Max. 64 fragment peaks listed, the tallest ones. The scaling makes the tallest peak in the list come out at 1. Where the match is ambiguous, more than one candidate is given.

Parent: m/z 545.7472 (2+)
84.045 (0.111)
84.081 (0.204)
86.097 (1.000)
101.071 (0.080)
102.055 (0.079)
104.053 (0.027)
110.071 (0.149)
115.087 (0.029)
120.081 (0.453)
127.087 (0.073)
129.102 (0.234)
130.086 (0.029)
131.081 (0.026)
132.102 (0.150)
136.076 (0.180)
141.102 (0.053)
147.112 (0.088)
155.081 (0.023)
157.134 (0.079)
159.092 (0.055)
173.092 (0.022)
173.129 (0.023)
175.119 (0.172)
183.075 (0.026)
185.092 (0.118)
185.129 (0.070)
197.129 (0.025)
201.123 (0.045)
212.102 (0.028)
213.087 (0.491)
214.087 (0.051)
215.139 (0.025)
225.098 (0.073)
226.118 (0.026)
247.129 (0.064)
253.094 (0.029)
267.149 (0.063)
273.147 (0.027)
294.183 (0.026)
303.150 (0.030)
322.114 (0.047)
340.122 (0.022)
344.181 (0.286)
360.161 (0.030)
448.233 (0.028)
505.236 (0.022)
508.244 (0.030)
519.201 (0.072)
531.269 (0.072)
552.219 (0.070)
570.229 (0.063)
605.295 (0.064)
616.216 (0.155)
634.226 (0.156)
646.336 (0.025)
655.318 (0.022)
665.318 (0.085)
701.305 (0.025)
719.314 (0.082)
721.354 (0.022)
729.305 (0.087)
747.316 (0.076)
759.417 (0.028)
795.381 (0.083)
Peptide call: FM(+15.99)DHSIPDL
Probability correct: 95%
Molecular formula: C48H71N11O16S | Calculated mass: 1089.4801 Da | Precursor mass error: -0.2 ppm | Bonds covered: 4 of 8 | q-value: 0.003 | From protein: PDZ domain-containing protein (DPMN_083918, A0A9D3Y9V6) | Species: Dreissena polymorpha | Observed mass: 1089.480 Da | Order not fixed by the main ion series: F1-S5
Peak identities: immonium L/I at 86.10, immonium M at 104.05, immonium H at 110.07, immonium F at 120.08, y1 at 132.10, SI-CO internal at 173.13, PD-CO internal at 185.09, SI internal at 201.12, PD internal at 213.09, HS internal at 225.10, y2 at 247.13, DH internal at 253.09, DHS-H2O internal at 322.11, DHS internal at 340.12, y3 at 344.18, b5-CH4SO at 570.23, b5-H2O at 616.22, b5 at 634.23, a6 at 719.31, b6-H2O at 729.31, b6 at 747.32

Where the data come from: The biological source of the sample is Dreissena polymorpha. The proteins were cleaved with trypsin. MS/MS acquired on Q Exactive HF.